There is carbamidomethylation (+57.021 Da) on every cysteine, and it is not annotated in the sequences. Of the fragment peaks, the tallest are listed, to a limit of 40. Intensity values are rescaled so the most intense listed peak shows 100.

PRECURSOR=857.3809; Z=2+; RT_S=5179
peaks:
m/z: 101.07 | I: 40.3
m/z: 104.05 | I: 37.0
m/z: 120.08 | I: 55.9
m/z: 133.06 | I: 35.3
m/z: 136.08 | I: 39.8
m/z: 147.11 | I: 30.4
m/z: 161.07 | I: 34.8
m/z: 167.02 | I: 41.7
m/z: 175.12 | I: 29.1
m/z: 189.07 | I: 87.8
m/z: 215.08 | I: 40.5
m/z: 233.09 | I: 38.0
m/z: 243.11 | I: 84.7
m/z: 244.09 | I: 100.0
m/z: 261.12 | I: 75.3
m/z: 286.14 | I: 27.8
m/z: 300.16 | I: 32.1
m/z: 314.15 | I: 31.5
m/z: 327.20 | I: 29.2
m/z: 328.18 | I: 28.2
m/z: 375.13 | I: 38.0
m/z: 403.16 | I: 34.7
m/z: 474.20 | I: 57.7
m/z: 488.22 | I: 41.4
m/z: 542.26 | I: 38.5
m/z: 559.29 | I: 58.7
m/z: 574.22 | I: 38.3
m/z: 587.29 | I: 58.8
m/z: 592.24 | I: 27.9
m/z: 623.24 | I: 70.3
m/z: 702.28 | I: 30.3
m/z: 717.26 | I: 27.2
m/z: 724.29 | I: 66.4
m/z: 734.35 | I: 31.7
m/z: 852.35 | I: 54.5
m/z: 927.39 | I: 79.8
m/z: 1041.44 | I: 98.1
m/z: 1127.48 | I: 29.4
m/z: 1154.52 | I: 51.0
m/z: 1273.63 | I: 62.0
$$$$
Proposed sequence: GMVDALFQGATGM[Oxidation]GTQN
Confidence in the match: 0.99
Modifications: oxidation on M13; Elemental formula: C70H112N20O26S2; Calculated monoisotopic mass: 1712.7498 Da; Precursor mass error: -1.5 ppm; Share of listed intensity explained: 55%; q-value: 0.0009
Peak assignments: 133.06 is y1 +N | 261.12 is y2 +Q | 623.24 is y6 | 724.29 is y7 +T | 852.35 is y9 +GA | 1127.48 is y11 +FQ | 189.07 is b2 +GM | 403.16 is b4 +VD | 474.20 is b5 +A | 587.29 is b6 +L | 734.35 is b7 +F | 243.11 is y2-18 | 244.09 is y2-17 | 161.07 is a2 | 559.29 is a6 | 300.16 is DAL internal | 101.07 is Q immonium | 104.05 is M immonium | 120.08 is F immonium

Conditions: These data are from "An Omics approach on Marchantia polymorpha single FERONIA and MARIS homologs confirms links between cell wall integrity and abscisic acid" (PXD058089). Material from Marchantia polymorpha was analysed. Experimental condition: run type: fraction series; material: thallus with rhizoids; pooled conditions: Tak-1, Tak-2, Mpfer-1, Mpmri-1; extract: strong cation exchange fractionation; fraction: SCX fraction 5. For digestion, trypsin was used. Mass spectrometer Q Exactive Plus, fragmentation HCD.